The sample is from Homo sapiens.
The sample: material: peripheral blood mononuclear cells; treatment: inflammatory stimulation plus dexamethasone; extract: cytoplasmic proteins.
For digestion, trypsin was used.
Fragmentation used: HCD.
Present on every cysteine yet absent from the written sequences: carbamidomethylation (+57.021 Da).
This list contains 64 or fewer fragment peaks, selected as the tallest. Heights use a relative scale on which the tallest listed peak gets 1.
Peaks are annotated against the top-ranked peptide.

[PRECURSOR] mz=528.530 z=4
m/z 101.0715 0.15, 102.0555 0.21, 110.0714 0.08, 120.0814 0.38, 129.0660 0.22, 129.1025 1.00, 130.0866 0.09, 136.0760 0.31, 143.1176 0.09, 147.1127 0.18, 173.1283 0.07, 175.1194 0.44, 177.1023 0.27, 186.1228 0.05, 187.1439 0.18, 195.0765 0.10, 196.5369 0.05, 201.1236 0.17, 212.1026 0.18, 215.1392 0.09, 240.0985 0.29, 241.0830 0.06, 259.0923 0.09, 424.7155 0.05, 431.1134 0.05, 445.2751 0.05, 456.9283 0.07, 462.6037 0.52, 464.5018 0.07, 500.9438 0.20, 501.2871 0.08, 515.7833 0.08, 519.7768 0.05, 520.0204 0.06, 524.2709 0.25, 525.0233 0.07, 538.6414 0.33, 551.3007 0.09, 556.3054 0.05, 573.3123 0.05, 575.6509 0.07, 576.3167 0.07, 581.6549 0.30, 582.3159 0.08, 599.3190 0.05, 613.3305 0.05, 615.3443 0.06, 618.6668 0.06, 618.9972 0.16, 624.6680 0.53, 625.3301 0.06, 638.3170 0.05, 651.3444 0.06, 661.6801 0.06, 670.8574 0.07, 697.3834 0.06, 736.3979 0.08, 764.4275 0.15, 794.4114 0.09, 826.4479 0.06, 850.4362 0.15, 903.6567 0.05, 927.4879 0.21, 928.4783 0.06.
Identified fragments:
imm Q: 101.0715
imm E: 102.0555
y1: 175.1194
a2: 212.1026
b2: 240.0985
y11³⁺: 462.6037
y12³⁺: 500.9438
y8²⁺: 515.7833
parent-NH3⁴⁺: 524.2709
y13³⁺: 538.6414
y9²⁺: 551.3007
y14³⁺: 581.6549
y10²⁺: 615.3443
y15³⁺: 624.6680
y15-H2O²⁺: 927.4879
Putative peptide: (-17.03)-QQEELDRKAAELERKER [probable]
Modified residues: cyclisation to pyroglutamate on the N-terminus | Intensity explained: 40% | Protein match: Secretory carrier-associated membrane protein 2 (SCAMP2, O15127) | Order not shown by the fragments: Q1-Q2, A10-E16